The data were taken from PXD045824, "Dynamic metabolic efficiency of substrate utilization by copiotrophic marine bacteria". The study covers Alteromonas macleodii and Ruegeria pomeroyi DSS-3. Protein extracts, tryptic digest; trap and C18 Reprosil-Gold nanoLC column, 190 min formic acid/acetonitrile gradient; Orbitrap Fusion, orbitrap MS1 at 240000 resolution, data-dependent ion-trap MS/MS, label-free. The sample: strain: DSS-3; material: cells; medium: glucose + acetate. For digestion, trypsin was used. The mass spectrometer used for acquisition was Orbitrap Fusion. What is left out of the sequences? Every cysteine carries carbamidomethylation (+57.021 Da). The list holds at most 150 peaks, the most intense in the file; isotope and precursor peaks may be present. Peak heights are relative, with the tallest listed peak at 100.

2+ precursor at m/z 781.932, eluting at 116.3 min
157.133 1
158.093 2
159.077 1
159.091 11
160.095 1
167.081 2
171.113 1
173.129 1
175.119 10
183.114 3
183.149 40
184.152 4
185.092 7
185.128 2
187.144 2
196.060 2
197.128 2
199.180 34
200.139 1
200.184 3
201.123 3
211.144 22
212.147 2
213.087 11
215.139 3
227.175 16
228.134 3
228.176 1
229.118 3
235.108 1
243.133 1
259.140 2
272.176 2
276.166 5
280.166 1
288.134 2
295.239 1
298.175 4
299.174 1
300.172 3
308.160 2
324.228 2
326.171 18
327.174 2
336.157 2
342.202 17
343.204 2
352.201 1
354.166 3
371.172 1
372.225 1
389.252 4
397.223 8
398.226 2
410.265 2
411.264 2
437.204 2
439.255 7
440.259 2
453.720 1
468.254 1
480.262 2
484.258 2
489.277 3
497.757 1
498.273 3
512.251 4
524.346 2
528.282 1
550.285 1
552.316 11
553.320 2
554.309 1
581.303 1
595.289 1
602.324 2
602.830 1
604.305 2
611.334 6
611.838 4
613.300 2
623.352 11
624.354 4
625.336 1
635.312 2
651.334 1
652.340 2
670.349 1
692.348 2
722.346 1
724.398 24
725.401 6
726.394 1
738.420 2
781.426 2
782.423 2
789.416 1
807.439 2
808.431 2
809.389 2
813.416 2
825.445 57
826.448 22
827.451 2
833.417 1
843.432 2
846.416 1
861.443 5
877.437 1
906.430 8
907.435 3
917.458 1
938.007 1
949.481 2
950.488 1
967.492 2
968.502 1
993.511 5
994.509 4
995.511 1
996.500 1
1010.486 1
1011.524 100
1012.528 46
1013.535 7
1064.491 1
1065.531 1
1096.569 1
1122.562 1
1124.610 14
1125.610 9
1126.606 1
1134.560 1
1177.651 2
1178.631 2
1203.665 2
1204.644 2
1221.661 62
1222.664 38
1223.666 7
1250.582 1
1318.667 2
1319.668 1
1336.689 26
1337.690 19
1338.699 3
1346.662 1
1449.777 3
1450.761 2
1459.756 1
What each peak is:
y1: 175.12
y2: 276.17
y3: 389.25
y4: 552.32
y5: 623.35
y6: 724.40
y7: 825.45
y8: 1011.52
y9: 1124.61
y10: 1221.66
y10++: 611.33
y11: 1336.69
y12: 1449.78
b2: 227.18
b3: 342.20
b4: 439.26
b6: 738.42
y1-NH3: 158.09
y2-NH3: 259.14
y3-NH3: 372.23
y7-H2O: 807.44
y8-H2O: 993.51
y8-NH3++: 497.76
y10-NH3: 1204.64
y10-H2O++: 602.32
y11-H2O: 1318.67
a2: 199.18
PI-CO internal: 183.15
DP-CO internal: 185.09
IT-CO internal: 187.14
IT-H2O internal: 197.13
LD-CO internal: 201.12
PI internal: 211.14
DP internal: 213.09
IT internal: 215.14
LD internal: 229.12
AY internal: 235.11
IW-CO internal: 272.18
WT internal: 288.13
IW internal: 300.17
LDP internal: 326.17
TAY internal: 336.16
PIW internal: 397.22
TTAY internal: 437.20
PIWT internal: 498.27
DPIW internal: 512.25
imm(W): 159.09
imm(W) 13C: 160.10
PI-CO internal 13C: 184.15
a2 13C: 200.18
PI internal 13C: 212.15
b2 13C: 228.18
LDP internal 13C: 327.17
b3 13C: 343.20
PIW internal 13C: 398.23
b4 13C: 440.26
y4 13C: 553.32
y10-H2O++ 13C: 602.83
y10++ 13C: 611.84
y5 13C: 624.35
y6 13C: 725.40
y7 13C: 826.45
y7 13C2: 827.45
y8-H2O 13C: 994.51
y8-H2O 13C2: 995.51
y8 13C: 1012.53
y8 13C2: 1013.54
y9 13C: 1125.61
y9 13C2: 1126.61
y10 13C: 1222.66
y10 13C2: 1223.67
y11-H2O 13C: 1319.67
y11 13C: 1337.69
y11 13C2: 1338.70
Putative peptide: ILDPIWTTAYITR
Match probability: 99%
Formula: C74H115N17O20 | Explained intensity: 85% | Cleavages seen: 12 of 12 | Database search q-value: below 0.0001 | Protein: Oligopeptide ABC transporter, periplasmic oligopeptide-binding protein (SPO1210, Q5LU48) | Taxon: Ruegeria pomeroyi | Observed mass: 1561.849 Da